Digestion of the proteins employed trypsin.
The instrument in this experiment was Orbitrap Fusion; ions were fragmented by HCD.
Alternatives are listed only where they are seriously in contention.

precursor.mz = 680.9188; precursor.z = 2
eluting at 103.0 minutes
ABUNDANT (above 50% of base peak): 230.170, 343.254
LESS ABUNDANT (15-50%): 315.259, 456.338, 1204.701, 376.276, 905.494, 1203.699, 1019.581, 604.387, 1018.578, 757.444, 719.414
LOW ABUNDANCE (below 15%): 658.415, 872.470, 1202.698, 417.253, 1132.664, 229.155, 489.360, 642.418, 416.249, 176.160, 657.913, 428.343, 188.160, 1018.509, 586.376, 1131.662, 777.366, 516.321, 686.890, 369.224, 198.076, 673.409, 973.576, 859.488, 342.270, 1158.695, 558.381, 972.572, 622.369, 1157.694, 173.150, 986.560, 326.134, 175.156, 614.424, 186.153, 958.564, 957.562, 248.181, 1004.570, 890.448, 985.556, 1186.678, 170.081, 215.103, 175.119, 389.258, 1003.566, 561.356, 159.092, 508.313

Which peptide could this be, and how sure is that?
#1 [TMT6plex]-LIWDDIK[TMT6plex], confident

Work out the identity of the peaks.
- 376.28: y1
- 489.36: y2
- 604.39: y3
- 719.41: y4
- 905.49: y5
- 1018.58: y6
- 343.25: b1
- 456.34: b2
- 642.42: b3
- 757.44: b4
- 872.47: b5
- 985.56: b6
- 586.38: y3-H2O
- 315.26: a1
- 428.34: a2
- 614.42: a3
- 957.56: a6
- 159.09: immonium W
- 230.17: intact tag
- 958.56: a6 M+1
- 986.56: b6 M+1
- 1019.58: y6 M+1

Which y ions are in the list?
y1, y2, y3, y4, y5 and y6.